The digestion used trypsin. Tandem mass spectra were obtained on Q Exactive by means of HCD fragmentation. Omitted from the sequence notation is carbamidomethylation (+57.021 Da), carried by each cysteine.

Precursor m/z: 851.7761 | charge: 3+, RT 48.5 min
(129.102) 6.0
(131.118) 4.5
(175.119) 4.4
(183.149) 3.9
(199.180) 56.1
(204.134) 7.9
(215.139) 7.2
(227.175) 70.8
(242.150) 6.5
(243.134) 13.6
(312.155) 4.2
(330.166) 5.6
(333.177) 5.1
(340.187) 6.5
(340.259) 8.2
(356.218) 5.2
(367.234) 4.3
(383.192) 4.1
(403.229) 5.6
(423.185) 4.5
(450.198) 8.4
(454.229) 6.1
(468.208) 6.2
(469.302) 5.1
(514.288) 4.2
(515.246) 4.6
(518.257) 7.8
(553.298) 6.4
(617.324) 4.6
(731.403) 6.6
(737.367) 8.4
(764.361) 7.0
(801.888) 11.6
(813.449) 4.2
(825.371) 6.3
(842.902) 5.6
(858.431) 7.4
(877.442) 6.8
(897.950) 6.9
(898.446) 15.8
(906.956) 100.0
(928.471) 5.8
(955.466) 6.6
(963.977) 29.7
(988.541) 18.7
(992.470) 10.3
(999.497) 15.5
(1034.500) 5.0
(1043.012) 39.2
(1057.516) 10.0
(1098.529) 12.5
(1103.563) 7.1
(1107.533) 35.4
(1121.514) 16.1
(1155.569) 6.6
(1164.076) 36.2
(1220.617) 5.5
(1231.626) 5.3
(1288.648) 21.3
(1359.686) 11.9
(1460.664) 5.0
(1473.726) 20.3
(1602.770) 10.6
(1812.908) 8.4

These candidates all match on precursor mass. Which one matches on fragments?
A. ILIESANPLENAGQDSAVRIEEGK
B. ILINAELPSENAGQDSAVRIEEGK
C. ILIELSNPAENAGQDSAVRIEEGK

The answer is A, ILIESANPLENAGQDSAVRIEEGK. Matches among the b and y ions: 24 for A, 17 for B and 19 for C.

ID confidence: confident, 99%
Matched peaks:
y1-H2O: 129.10
a2: 199.18
y2: 204.13
internal IE-CO: 215.14
b2: 227.18
internal IE: 243.13
internal IES-H2O: 312.16
internal IES: 330.17
y3: 333.18
internal PLE: 340.19
b3: 340.26
internal LIE: 356.22
internal NPLE: 454.23
b4: 469.30
y6: 731.40
y14(2+): 737.37
y15(2+): 801.89
y7-NH3: 813.45
y16(2+): 858.43
y17-H2O(2+): 897.95
y17-NH3(2+): 898.45
y17(2+): 906.96
y18-NH3(2+): 955.47
y18(2+): 963.98
y9: 988.54
y19(2+): 999.50
y20-NH3(2+): 1034.50
y20(2+): 1043.01
y21-H2O(2+): 1098.53
y10: 1103.56
y21(2+): 1107.53
y22-NH3(2+): 1155.57
y22(2+): 1164.08
y23(2+): 1220.62
y11: 1231.63
y12: 1288.65
y13: 1359.69
y14: 1473.73
y15: 1602.77
y17: 1812.91